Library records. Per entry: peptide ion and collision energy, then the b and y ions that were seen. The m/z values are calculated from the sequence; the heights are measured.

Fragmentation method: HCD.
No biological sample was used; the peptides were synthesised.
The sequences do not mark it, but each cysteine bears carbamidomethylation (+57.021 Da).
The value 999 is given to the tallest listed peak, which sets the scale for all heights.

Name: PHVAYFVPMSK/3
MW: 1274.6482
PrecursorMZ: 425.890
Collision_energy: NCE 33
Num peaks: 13
147.113 342 y1
231.623 330 y4²⁺
234.145 863 y2
235.119 868 b2
334.187 258 b3
365.185 380 y3
405.224 341 b4
436.223 101 y7²⁺
462.238 999 y4
561.307 62 y5
565.279 117 b10²⁺
568.288 438 b5
715.356 321 b6

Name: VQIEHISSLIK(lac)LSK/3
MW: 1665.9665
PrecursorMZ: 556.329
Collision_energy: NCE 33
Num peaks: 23
147.113 185 y1
228.134 375 b2
234.145 382 y2
304.164 43 b5²⁺
330.718 52 y5²⁺
347.229 240 y3
470.261 35 b4
547.345 447 y4
599.364 488 y10²⁺
607.320 145 b5
660.429 317 y5
663.885 92 y11²⁺
720.427 267 y12²⁺
773.513 133 y6
784.456 85 y13²⁺
860.545 250 y7
894.468 59 b8
947.577 999 y8
1007.552 40 b9
1060.661 373 y9
1120.636 36 b10
1197.720 114 y10
1326.763 65 y11

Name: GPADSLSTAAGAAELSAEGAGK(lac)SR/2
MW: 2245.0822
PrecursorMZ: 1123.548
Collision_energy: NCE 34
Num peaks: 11
155.081 393 b2
175.119 499 y1
341.146 935 b4
647.347 696 y6
934.459 551 y9
1047.543 818 y10
1247.623 732 y12
1375.681 999 y14
1446.718 767 y15
1517.755 840 y16
1705.835 623 y18

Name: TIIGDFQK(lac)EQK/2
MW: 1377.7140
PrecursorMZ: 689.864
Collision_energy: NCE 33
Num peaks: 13
147.113 142 y1
215.139 785 b2
275.171 60 y2
328.223 45 b3
404.214 55 y3
526.256 15 y8²⁺
582.798 45 y9²⁺
604.330 303 y4
732.389 109 y5
879.457 247 y6
994.484 191 y7
1051.505 999 y8
1164.589 760 y9

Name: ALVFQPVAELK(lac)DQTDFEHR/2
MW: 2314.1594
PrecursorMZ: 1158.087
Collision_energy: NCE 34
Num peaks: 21
175.119 312 y1
185.128 724 b2
284.197 793 b3
312.178 286 y2
431.265 133 b4
441.220 89 y3
559.324 51 b5
588.289 363 y4
703.316 89 y5
780.868 59 y12²⁺
804.363 55 y6
864.446 41 b15²⁺
878.929 110 y14²⁺
932.422 334 y7
1047.449 303 y8
1247.565 321 y9
1360.649 236 y10
1489.692 205 y11
1560.729 278 y12
1659.797 93 y13
1756.850 999 y14